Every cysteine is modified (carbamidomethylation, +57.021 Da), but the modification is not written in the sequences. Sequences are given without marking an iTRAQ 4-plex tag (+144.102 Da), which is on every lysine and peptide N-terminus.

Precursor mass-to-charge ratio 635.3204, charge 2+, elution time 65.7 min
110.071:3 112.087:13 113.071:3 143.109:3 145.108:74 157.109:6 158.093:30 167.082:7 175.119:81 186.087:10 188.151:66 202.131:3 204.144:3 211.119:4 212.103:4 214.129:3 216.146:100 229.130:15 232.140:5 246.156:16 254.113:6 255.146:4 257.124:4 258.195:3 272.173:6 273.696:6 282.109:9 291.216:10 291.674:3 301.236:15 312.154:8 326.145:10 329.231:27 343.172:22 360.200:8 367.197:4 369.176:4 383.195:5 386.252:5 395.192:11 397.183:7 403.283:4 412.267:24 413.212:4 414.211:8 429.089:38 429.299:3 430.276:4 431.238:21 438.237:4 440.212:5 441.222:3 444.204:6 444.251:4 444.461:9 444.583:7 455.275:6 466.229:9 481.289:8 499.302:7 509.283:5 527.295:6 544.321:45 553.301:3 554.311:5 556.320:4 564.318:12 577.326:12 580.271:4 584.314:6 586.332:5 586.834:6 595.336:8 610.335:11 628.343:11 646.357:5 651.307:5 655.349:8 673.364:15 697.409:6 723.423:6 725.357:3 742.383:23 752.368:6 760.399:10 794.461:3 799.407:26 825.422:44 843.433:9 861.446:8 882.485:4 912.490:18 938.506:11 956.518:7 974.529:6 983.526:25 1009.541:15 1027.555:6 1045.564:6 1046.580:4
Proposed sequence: ALTS(+79.97)ELANAR, fair, 70%; else ALT(+79.97)SELANAR, speculative, 30%
The fragments leave the site open.
Protein match: Moesin (MSN, P26038)
Matched peaks, taking the likeliest candidate:
- immonium R-NH3, 112.09
- cleaved tag, 145.11
- y1-H2O, 157.11
- y1-NH3, 158.09
- y1, 175.12
- internal AN, 186.09
- a1, 188.15
- b1, 216.15
- y2-NH3, 229.13
- y2, 246.16
- internal ANA, 257.12
- a2, 301.24
- b2, 329.23
- y3-NH3, 343.17
- y3, 360.20
- b3-H2O, 412.27
- y4-NH3, 414.21
- b3, 430.28
- y4, 431.24
- b4-H3PO4, 499.30
- y5-NH3, 527.30
- y5, 544.32
- parent-H3PO4^2, 586.33
- parent-H3PO4^2 M+1, 586.83
- b5-H3PO4, 628.34
- y6-H2O, 655.35
- y6, 673.36
- y7-H3PO4, 742.38
- y8-H3PO4, 843.43
- y9-H3PO4, 956.52

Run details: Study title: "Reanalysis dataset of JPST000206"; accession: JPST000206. Sample source (organism): Homo sapiens. Sample conditions: strain: HCT116; material: cells; extract: IMAC phosphopeptide enrichment; itraq mix: metastatic clone (116, 117) and non-metastatic parent clone (114, 115). Proteolytic enzyme: trypsin. Mass spectrometer used: LTQ Orbitrap Velos.